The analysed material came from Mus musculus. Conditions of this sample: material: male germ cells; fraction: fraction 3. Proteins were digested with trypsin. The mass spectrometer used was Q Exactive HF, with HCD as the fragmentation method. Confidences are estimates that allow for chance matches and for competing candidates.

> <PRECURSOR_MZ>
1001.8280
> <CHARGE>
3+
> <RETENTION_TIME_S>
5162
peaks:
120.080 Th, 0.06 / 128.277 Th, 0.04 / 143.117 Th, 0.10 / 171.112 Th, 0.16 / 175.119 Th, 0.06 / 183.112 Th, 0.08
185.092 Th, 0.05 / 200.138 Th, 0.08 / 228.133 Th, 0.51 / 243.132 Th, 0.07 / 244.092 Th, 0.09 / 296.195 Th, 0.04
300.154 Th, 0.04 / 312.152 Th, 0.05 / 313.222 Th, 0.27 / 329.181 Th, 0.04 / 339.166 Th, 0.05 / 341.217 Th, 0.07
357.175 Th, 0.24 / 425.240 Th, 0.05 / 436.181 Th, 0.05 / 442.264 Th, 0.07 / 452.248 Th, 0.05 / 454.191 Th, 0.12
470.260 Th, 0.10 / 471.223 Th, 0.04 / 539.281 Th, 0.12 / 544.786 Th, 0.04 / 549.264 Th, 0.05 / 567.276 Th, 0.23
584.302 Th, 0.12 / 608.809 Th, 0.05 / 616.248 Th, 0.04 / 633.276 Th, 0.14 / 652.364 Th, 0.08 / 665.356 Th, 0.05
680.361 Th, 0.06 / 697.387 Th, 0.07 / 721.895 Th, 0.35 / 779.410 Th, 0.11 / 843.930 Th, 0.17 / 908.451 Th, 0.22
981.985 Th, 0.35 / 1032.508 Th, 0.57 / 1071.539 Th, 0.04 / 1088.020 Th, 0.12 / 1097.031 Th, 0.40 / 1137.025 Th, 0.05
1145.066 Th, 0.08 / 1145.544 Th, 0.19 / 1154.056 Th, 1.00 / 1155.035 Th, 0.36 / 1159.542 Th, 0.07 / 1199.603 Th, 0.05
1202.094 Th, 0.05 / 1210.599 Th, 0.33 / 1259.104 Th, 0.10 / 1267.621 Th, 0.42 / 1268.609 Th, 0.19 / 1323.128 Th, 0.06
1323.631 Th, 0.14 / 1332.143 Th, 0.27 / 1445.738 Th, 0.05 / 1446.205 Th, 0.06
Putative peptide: IGGLENLNETFEEDIIQSVLRPSNC[Carbamidomethyl]R
Posterior probability: 0.99
Runners-up: n/a
Mods: carbamidomethylation on C25
Elemental formula: C127H207N37O45S
Calculated monoisotopic mass: 3002.4767 Da
Precursor error: -4.9 ppm
Share of listed intensity explained: 83%
Bonds covered: 18 of 25
Marked peaks:
1154.056: y(19)(2+)
1032.508: y(17)(2+)
228.133: b(3)
1267.621: y(21)(2+)
1097.031: y(18)(2+)
721.895: y(12)(2+)
981.985: y(16)(2+)
1210.599: y(20)(2+)
1332.143: y(22)(2+)
313.222: a(4)
357.175: int LEN
567.276: b(6)-NH3
908.451: y(15)(2+)
1145.544: y(19)-NH3(2+)
843.930: y(14)(2+)
171.112: b(2)
633.276: y(5)
1323.631: y(22)-NH3(2+)
1088.020: y(18)-H2O(2+)
584.302: b(6)
779.410: y(13)(2+)
470.260: b(5)
1259.104: y(21)-NH3(2+)
143.117: a(2)
244.092: int EN
200.138: a(3)
697.387: b(7)
243.132: int LE
442.264: a(5)
341.217: b(4)
1323.128: y(22)-H2O(2+)
680.361: b(7)-NH3
175.119: y(1)
120.080: imm F
665.356: y(11)(2+)
185.092: int PS
1202.094: y(20)-NH3(2+)
339.166: int LEN-H2O
608.809: y(10)(2+)
1199.603: y(10)-NH3
452.248: b(5)-H2O
329.181: int IQS
616.248: y(5)-NH3
300.154: int GLE
1071.539: y(9)-NH3
544.786: y(9)(2+)